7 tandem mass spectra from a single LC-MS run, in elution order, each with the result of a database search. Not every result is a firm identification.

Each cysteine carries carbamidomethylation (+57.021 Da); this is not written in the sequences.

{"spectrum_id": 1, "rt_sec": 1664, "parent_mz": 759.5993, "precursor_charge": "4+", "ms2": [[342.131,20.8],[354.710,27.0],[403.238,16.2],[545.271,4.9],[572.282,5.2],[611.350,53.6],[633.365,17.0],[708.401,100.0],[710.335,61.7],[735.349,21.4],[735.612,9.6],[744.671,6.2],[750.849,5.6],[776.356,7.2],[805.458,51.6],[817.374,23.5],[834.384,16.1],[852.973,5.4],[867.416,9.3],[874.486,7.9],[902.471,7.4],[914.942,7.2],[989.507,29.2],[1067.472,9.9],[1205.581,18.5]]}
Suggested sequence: HNIAGTTHSGAEKDVDVSEDS(+79.97)PPPLPER (90%)
Precursor error: +0.4 ppm; Explained intensity: 73%; From protein: Tyrosine-protein phosphatase non-receptor type 12 (PTPN12, Q05209); Residues: 653-680
What each peak is:
y(5)	611.350
y(6)	708.401
y(6)++	354.710
y(7)	805.458
y(7)++	403.238
b(14)++	710.335
b(16)++	817.374
y(8)-H3PO4	874.486
y(9)-H3PO4	989.507
y(11)-H3PO4	1205.581
b(15)-H2O++	750.849

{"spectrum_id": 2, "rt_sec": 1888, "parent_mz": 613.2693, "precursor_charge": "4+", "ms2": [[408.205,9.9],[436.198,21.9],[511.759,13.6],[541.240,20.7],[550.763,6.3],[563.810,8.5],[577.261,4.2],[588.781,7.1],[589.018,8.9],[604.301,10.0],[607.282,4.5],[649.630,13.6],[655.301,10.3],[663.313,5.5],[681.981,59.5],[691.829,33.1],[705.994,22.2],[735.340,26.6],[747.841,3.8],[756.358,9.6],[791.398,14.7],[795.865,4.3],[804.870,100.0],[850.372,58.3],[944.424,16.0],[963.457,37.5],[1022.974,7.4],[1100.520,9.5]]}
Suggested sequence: AS(+79.97)PAPGSGHPEGPGAHLDMNSLDR (80%) / ASPAPGS(+79.97)GHPEGPGAHLDMNSLDR (20%)
From protein: Mitochondrial import receptor subunit TOM70 (TOMM70, O94826); Residues: 90-113
What each peak is, assuming the first:
y(5)	604.301
y(6)	735.340
y(7)	850.372
y(8)	963.457
y(9)	1100.520
y(9)++	550.763
y(12)++	663.313
y(13)++	691.829
y(14)++	756.358
y(15)++	804.870
y(19)+++	649.630
y(20)+++	681.981
y(14)-NH3++	747.841
y(15)-H2O++	795.865
b(8)-H3PO4	607.282
parent-H3PO4++++	588.781

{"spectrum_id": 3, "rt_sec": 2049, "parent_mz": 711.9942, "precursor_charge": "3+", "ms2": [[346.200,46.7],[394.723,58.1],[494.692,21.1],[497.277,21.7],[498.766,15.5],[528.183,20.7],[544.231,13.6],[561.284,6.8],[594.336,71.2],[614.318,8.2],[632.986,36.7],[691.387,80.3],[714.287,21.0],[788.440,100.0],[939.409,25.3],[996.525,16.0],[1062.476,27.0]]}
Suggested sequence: DYEPPSPS(+79.97)PAPGAPPPPPQR (30%) / DYEPPS(+79.97)PSPAPGAPPPPPQR (25%)
What each peak is, assuming the first:
y(4)	497.277
y(5)	594.336
y(6)	691.387
y(6)++	346.200
y(7)	788.440
y(7)++	394.723
y(10)-NH3	996.525
y(10)-NH3++	498.766

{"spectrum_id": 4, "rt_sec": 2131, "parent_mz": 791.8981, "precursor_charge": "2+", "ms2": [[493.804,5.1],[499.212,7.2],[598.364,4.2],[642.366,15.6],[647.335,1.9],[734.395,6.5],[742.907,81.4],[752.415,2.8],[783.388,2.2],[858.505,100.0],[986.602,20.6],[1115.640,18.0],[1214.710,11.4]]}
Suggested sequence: SNS(+79.97)VEKPVSSILSR (75%) / S(+79.97)NSVEKPVSSILSR (15%)
From protein: Ena/VASP-like protein (EVL, Q9UI08); Residues: 329-342
What each peak is, assuming the first:
y(8)	858.505
y(9)	986.602
y(9)++	493.804
y(10)	1115.640
y(11)	1214.710
y(12)-H3PO4++	642.366
b(5)-H3PO4	499.212
parent-H3PO4++	742.907
parent-NH3++	783.388

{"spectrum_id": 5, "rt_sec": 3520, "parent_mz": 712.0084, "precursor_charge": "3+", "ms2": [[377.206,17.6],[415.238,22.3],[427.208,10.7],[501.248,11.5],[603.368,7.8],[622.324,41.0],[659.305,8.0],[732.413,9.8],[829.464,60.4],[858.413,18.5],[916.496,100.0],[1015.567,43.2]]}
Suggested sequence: ANS(+79.97)FVGTAQYVSPELLTEK (80%) / ANSFVGT(+79.97)AQYVSPELLTEK (20%)
What each peak is, assuming the first:
y(3)	377.206
y(5)	603.368
y(6)	732.413
y(7)	829.464
y(7)++	415.238
y(8)	916.496
y(9)	1015.567
b(5)-H3PO4	501.248
b(7)-H3PO4	659.305
b(9)-H3PO4	858.413

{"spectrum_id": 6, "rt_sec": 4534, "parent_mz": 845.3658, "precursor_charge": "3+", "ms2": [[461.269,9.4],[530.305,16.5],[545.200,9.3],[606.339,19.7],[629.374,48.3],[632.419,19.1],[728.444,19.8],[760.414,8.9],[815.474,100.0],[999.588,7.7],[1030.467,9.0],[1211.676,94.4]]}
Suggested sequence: (+42.01)-MNS(+79.97)STSTM(+15.99)SEEPDALSVVNQLR (35%) / (+42.01)-M(+15.99)NS(+79.97)STSTMSEEPDALSVVNQLR (10%) / (+42.01)-M(+15.99)NSSTS(+79.97)TMSEEPDALSVVNQLR (10%) / (+42.01)-M(+15.99)NSS(+79.97)TSTMSEEPDALSVVNQLR (10%)
What each peak is, assuming the first:
y(4)	530.305
y(5)	629.374
y(6)	728.444
y(7)	815.474
y(9)	999.588
y(11)	1211.676
y(11)++	606.339
b(5)-H3PO4	545.200

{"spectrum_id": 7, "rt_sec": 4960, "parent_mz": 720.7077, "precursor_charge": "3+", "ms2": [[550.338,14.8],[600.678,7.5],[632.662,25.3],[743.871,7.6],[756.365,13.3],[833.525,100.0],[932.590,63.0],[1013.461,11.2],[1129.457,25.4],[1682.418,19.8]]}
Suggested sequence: VFSSS(+79.97)QGVEQVVLGLYIVR (20%) / VFSS(+79.97)SQGVEQVVLGLYIVR (20%) / VFS(+79.97)SSQGVEQVVLGLYIVR (20%)
What each peak is, assuming the first:
y(4)	550.338
y(7)	833.525
y(8)	932.590
b(10)	1129.457

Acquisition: The material is from Homo sapiens. Conditions of this sample: strain: MV4-11; material: acute myeloid leukaemia cell line cells; health: acute myeloid leukaemia; treatment: cytarabine; dose: 2 µM; time: 2 h; extract: phosphopeptide enrichment (TiO2). enzyme=trypsin. Measurements were performed with Q Exactive as the instrument.